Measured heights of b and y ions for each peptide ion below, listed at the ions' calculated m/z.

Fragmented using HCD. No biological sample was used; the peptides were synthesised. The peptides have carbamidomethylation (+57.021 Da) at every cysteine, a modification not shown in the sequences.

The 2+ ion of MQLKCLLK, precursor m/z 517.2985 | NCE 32
> 147.113 100 y1
> 260.106 87 b2
> 661.407 41 y5
> 533.312 30 y4
> 260.197 29 y2
> 902.549 20 y7
> 373.190 16 b3
> 451.778 15 y7^2
> 887.484 13 b7
> 373.281 6 y3
> 501.285 4 b4

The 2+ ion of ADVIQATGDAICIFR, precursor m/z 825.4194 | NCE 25
> 1123.556 100 y10
> 1052.519 92 y9
> 286.140 84 b3
> 951.472 76 y8
> 1251.615 76 y11
> 595.302 41 y4
> 399.224 37 b4
> 598.320 25 b6
> 527.282 24 b5
> 322.187 18 y2
> 779.423 18 y6
> 626.311 17 y11^2
> 682.853 17 y12^2
> 894.450 17 y7
> 699.367 14 b7
> 708.386 13 y5
> 175.119 9 y1
> 942.453 9 b10
> 1364.699 9 y12
> 435.271 8 y3
> 1055.537 6 b11
> 871.416 4 b9
> 732.387 3 y13^2
> 756.389 3 b8
> 1215.567 3 b12
> 187.071 2 b2
> 1328.651 2 b13
> 1475.720 2 b14
> 526.763 1 y9^2

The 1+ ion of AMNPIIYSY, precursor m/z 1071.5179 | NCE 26
> 527.265 100 b5
> 640.349 99 b6
> 755.397 59 y6
> 803.412 46 b7
> 414.181 41 b4
> 317.128 36 b3
> 890.444 20 b8
> 545.261 6 y4
> 869.440 6 y7
> 269.113 4 y2
> 432.177 4 y3
> 203.085 3 b2

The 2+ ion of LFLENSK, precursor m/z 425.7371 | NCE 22
> 590.314 100 y5
> 261.160 30 b2
> 737.383 29 y6
> 477.230 11 y4
> 348.188 4 y3
> 369.195 4 y6^2
> 295.661 1 y5^2
> 374.244 1 b3

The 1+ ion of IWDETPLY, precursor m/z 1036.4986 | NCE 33
> 392.218 100 y3
> 300.171 40 b2
> 415.198 35 b3
> 295.165 27 y2
> 493.266 20 y4
> 544.240 13 b4
> 645.288 12 b5
> 742.341 5 b6
> 182.081 4 y1
> 855.425 2 b7

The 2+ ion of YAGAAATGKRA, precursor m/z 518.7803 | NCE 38
> 802.453 100 y9
> 674.394 68 y7
> 603.357 59 y6
> 873.490 43 y10
> 292.129 38 b3
> 532.320 37 y5
> 235.108 36 b2
> 401.730 31 y9^2
> 337.701 30 y7^2
> 745.432 23 y8
> 437.249 19 y10^2

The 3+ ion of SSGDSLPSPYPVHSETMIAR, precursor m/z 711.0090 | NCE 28
> 792.896 100 y14^2
> 700.853 33 y12^2
> 570.795 15 y10^2
> 1140.583 15 y10
> 744.369 12 y13^2
> 347.120 8 b4
> 547.236 8 b6
> 849.438 7 y15^2
> 892.954 6 y16^2
> 944.462 6 y8
> 978.978 6 y18^2
> 807.403 5 y7
> 175.071 4 b2
> 434.152 4 b5
> 472.735 4 y8^2
> 652.327 4 y11^2
> 950.467 1 y17^2
> 1043.530 1 y9

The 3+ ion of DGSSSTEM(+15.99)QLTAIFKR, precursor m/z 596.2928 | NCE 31
> 735.451 100 y6
> 764.395 70 y13^2
> 720.879 66 y12^2
> 677.363 56 y11^2
> 173.056 45 b2
> 634.404 44 y5
> 450.282 39 y3
> 562.318 36 y9^2
> 848.535 36 y7
> 626.840 33 y10^2
> 260.088 31 b3
> 807.911 28 y14^2
> 563.366 27 y4
> 175.119 23 y1
> 976.594 23 y8
> 368.229 10 y6^2
> 1123.629 9 y9
> 303.214 8 y2
> 317.705 4 y5^2
> 424.771 4 y7^2
> 836.422 4 y15^2
> 488.801 3 y8^2

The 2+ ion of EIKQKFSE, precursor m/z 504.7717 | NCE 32
> 235.092 100 y2
> 766.409 96 y6
> 383.708 66 y6^2
> 148.060 57 y1
> 510.256 49 y4
> 638.314 41 y5
> 440.250 31 y7^2
> 431.245 28 b7^2
> 382.161 14 y3
> 499.287 11 b4
> 243.134 9 b2
> 774.451 6 b6
> 627.382 5 b5
> 861.483 5 b7
> 879.493 4 y7
> 371.229 3 b3
> 387.729 3 b6^2

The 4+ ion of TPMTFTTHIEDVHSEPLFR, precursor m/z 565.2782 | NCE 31
> 748.399 100 y6
> 532.324 96 y4
> 643.655 81 y16^3
> 492.767 76 y8^2
> 443.233 49 y7^2
> 790.397 45 y13^2
> 687.324 39 b12^2
> 527.267 34 y13^3
> 671.344 31 y11^2
> 739.873 31 y12^2
> 840.921 28 y14^2
> 199.108 27 b2
> 661.367 27 y5
> 609.972 25 y15^3
> 175.119 24 y1
> 614.801 21 y10^2
> 885.458 21 y7
> 637.790 20 b11^2
> 964.979 20 y16^2
> 914.455 18 y15^2
> 493.584 17 y12^3
> 266.666 16 y4^2
> 578.264 14 b5
> 330.148 12 b3
> 1228.596 11 y10
> 719.686 10 y18^3
> 459.213 9 b8^2
> 550.280 9 y9^2
> 679.312 9 b6
> 1030.503 7 b9
> 560.950 6 y14^3
> 431.196 4 b4
> 1099.553 4 y9
> 984.526 3 y8
> 322.187 2 y2

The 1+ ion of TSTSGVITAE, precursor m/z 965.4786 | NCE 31
> 533.257 100 b6
> 434.188 38 b5
> 646.341 35 b7
> 219.098 30 y2
> 433.229 20 y4
> 320.145 19 y3
> 747.388 19 b8
> 148.060 10 y1
> 189.087 10 b2
> 818.425 8 b9
> 290.135 5 b3
> 377.167 4 b4